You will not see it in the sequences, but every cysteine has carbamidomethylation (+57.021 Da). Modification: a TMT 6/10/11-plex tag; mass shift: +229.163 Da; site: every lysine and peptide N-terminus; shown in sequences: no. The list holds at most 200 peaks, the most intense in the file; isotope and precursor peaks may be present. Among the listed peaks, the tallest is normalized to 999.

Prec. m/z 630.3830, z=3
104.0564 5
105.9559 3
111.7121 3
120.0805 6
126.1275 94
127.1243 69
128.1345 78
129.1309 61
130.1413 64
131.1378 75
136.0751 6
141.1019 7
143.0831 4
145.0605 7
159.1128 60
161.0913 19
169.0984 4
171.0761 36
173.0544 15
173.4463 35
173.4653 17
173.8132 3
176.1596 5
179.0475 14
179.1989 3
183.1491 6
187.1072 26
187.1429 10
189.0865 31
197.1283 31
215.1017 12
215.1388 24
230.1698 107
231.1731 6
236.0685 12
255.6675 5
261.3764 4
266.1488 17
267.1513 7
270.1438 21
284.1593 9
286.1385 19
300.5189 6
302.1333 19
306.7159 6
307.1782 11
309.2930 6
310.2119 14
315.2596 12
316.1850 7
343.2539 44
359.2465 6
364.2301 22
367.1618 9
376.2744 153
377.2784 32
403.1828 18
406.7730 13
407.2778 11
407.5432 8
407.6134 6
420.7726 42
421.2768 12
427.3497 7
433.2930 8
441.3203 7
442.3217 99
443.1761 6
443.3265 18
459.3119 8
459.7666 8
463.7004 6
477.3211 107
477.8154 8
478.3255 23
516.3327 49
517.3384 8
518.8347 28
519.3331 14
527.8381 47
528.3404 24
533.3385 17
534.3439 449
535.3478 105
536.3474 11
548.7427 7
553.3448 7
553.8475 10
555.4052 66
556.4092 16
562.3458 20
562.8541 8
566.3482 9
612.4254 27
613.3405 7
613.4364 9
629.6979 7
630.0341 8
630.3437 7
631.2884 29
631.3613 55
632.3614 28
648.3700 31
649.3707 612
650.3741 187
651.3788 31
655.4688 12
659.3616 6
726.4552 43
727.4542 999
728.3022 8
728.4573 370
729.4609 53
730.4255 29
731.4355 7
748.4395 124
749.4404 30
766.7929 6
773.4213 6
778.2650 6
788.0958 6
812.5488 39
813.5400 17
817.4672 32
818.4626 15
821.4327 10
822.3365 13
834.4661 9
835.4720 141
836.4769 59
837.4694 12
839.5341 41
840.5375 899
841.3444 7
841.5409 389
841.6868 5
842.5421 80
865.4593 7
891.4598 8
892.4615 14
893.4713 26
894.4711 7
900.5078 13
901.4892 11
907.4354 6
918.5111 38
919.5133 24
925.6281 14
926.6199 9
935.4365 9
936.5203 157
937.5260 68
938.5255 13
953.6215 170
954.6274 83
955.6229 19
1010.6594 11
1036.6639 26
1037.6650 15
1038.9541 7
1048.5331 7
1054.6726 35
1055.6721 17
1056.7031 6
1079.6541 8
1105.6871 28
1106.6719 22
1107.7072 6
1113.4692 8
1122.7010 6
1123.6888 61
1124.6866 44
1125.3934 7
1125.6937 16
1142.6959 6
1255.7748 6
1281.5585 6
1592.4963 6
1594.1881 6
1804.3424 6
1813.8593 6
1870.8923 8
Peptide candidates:
1. LVLGDIITSVN(deam)GTK, very high
PTMs: deamidation on N11 | Mass error: -0.8 ppm | Explained intensity: 85% | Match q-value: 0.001 | Organism: Arabidopsis thaliana | Residues whose order the peaks leave open: none
Matched peaks:
376.27 y1
477.32 y2
534.34 y3
649.37 y4
748.44 y5
835.47 y6
936.52 y7
343.25 b1
442.32 b2
555.41 b3
612.43 b4
727.45 b5
840.54 b6
953.62 b7
1054.67 b8
359.25 y1-NH3
459.31 y2-H2O
516.33 y3-H2O
631.36 y4-H2O
316.19 y4-H2O^2
730.43 y5-H2O
817.47 y6-H2O
918.51 y7-H2O
659.36 y11-NH3^2
1036.66 b8-H2O
1123.69 b9-H2O
315.26 a1
925.63 a7
145.06 int GD-CO
159.11 int SV-CO
161.09 int TS-CO
169.10 int SV-H2O
171.08 int TS-H2O
173.05 int GD
187.11 int SV
187.14 int IT-CO
189.09 int TS
197.13 int IT-H2O
215.10 int VN(deam)
215.14 int IT
286.14 int LGD
302.13 int SVN(deam)
403.18 int TSVN(deam)
230.17 tag ion
126.13 tag reporter
127.12 tag reporter
128.13 tag reporter
129.13 tag reporter
130.14 tag reporter
131.14 tag reporter
231.17 tag ion isotope
377.28 y1 isotope
443.33 b2 isotope
478.33 y2 isotope
517.34 y3-H2O isotope
535.35 y3 isotope
536.35 y3 2nd isotope
556.41 b3 isotope
632.36 y4-H2O isotope
650.37 y4 isotope
651.38 y4 2nd isotope
728.46 b5 isotope
729.46 b5 2nd isotope
731.44 y5-H2O isotope
749.44 y5 isotope
836.48 y6 isotope
841.54 b6 isotope
842.54 b6 2nd isotope
919.51 y7-H2O isotope
937.53 y7 isotope
938.53 y7 2nd isotope
954.63 b7 isotope
955.62 b7 2nd isotope
1037.67 b8-H2O isotope
1055.67 b8 isotope
1124.69 b9-H2O isotope
1125.69 b9-H2O 2nd isotope

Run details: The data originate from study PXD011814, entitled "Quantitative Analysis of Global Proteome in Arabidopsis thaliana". Species sampled: Arabidopsis thaliana. Sample conditions: material: seedling. Protease: trypsin. Fragmentation was carried out by HCD, with Q Exactive as the instrument.